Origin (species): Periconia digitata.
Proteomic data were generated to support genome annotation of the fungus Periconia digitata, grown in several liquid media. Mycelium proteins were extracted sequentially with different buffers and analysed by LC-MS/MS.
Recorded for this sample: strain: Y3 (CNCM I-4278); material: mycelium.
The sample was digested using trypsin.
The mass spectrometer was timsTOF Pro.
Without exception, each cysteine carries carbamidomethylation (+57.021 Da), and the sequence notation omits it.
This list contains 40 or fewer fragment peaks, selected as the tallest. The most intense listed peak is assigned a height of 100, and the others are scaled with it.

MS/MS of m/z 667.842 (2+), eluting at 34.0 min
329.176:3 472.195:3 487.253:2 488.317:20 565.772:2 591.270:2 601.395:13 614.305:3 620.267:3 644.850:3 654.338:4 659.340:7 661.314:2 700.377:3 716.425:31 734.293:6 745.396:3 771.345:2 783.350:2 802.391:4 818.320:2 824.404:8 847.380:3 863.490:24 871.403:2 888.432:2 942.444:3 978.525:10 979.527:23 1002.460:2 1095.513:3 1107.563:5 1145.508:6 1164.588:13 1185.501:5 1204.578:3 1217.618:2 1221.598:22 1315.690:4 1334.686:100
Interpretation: LGGEDFDITLVR
ID confidence: very strong
Matched intensity: 72%
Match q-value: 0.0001
Protein's organism: Periconia digitata
Observed mass: 1333.669 Da
Cleavage: one end was not made by the enzyme
Residues whose order the peaks leave open: T9-R12
Peak identities:
329.176 3 unknown
472.195 3 b(5)
487.253 2 unknown
488.317 20 y(4)
565.772 2 unknown
591.270 2 unknown
601.395 13 y(5)
614.305 3 unknown
620.267 3 unknown
644.850 3 unknown
654.338 4 unknown
659.340 7 parent-NH3^2+
661.314 2 unknown
700.377 3 unknown
716.425 31 y(6)
734.293 6 b(7)
745.396 3 unknown
771.345 2 unknown
783.350 2 unknown
802.391 4 unknown
818.320 2 unknown
824.404 8 unknown
847.380 3 b(8)
863.490 24 y(7)
871.403 2 unknown
888.432 2 unknown
942.444 3 unknown
978.525 10 y(8)
979.527 23 unknown
1002.460 2 unknown
1095.513 3 unknown
1107.563 5 y(9)
1145.508 6 unknown
1164.588 13 y(10)
1185.501 5 unknown
1204.578 3 y(11)-NH3
1217.618 2 unknown
1221.598 22 y(11)
1315.690 4 unknown
1334.686 100 parent